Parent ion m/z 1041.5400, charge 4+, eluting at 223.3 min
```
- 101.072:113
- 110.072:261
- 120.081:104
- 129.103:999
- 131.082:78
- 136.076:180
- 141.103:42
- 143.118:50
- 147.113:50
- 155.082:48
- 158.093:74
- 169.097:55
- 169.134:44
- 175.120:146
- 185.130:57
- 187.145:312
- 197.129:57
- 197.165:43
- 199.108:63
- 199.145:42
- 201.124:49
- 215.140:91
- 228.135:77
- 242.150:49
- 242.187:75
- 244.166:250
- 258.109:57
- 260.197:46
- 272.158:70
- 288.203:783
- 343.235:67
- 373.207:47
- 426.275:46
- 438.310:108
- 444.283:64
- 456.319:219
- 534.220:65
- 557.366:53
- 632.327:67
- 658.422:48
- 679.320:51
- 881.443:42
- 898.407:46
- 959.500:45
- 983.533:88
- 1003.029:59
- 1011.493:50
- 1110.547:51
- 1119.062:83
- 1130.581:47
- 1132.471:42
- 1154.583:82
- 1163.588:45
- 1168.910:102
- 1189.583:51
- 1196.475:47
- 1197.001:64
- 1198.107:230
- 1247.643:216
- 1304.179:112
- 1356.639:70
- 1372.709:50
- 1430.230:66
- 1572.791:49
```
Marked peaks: {"101.072": "Imm-Q", "110.072": "Imm-H", "120.081": "Imm-F", "136.076": "Imm-Y", "155.082": "PG internal", "158.093": "y1-NH3", "175.120": "y1", "187.145": "a2", "197.129": "b2-H2O", "199.108": "TP internal", "201.124": "VT internal", "215.140": "b2", "228.135": "LN internal", "242.150": "QL internal", "242.187": "LK internal", "288.203": "y2", "343.235": "b3", "438.310": "b4-H2O", "444.283": "KLTT internal", "456.319": "b4", "534.220": "PTYGD internal", "557.366": "b5", "658.422": "b6", "881.443": "y15++", "959.500": "y17++", "983.533": "y9", "1003.029": "y18++", "1110.547": "y20-NH3++", "1119.062": "y20++", "1130.581": "y10", "1154.583": "y21++", "1189.583": "y22-NH3++", "1198.107": "y22++", "1247.643": "y23++", "1304.179": "y24++", "1372.709": "y25++", "1430.230": "y26++", "1572.791": "y29++"}
Best hit: TLKLTTPTYGDLN[Deamidated]HLVSATMSGVTTC[Carbamidomethyl]LRFPGQLNADLR
Estimated confidence: moderate
Could also be: TLKLTTPTYGDLNHLVSATMSGVTTC[Carbamidomethyl]LRFPGQLNADLR picked at isotope +1 (very low)
Neutral mass: 4162.131 Da

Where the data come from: The sample was taken from Homo sapiens. Sample details: material: peripheral blood mononuclear cells; treatment: untreated control; extract: cytoplasmic proteins; method: LC-MS/MS, Q Exactive. The protease here was trypsin. Peptides were fragmented with HCD.